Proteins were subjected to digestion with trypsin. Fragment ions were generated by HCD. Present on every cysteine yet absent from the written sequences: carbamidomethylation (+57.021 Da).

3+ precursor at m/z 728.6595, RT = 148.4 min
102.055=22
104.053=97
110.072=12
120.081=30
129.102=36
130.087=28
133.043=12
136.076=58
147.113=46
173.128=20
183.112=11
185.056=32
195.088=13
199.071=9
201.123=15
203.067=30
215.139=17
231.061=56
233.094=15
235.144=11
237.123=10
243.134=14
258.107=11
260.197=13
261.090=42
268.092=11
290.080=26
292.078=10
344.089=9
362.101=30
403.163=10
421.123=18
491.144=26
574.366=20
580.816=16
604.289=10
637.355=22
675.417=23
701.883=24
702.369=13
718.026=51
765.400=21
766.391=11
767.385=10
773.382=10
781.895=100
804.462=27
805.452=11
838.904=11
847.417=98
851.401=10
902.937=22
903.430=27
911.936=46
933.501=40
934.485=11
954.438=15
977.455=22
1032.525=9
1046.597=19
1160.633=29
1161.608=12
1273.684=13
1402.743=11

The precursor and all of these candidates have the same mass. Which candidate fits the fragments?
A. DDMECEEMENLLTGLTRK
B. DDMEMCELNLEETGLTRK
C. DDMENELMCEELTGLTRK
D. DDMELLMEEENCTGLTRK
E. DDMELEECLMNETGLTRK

Answer: B, DDMEMCELNLEETGLTRK. Ion types: b and y; matched: 9 for A, 17 for B, 10 for C, 10 for D and 10 for E.

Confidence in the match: very strong
Matched peaks: 102.055 immonium E, 104.053 immonium M, 129.102 y1-H2O, 130.087 y1-NH3, 133.043 immonium C(cam), 147.113 y1, 203.067 a2, 215.139 LT internal, 231.061 b2, 233.094 ME-CO internal, 243.134 EL internal, 261.090 ME internal, 290.080 CE internal, 292.078 MC internal, 344.089 b3-H2O, 362.101 b3, 403.163 CEL internal, 421.123 EMC internal, 491.144 b4, 574.366 y5, 580.816 y10^2+, 637.355 y11^2+, 675.417 y6, 701.883 y12^2+, 773.382 y13-NH3^2+, 781.895 y13^2+, 804.462 y7, 838.904 y14-NH3^2+, 847.417 y14^2+, 902.937 y15-H2O^2+, 903.430 y15-NH3^2+, 911.936 y15^2+, 933.501 y8, 977.455 y16^2+, 1160.633 y10, 1402.743 y12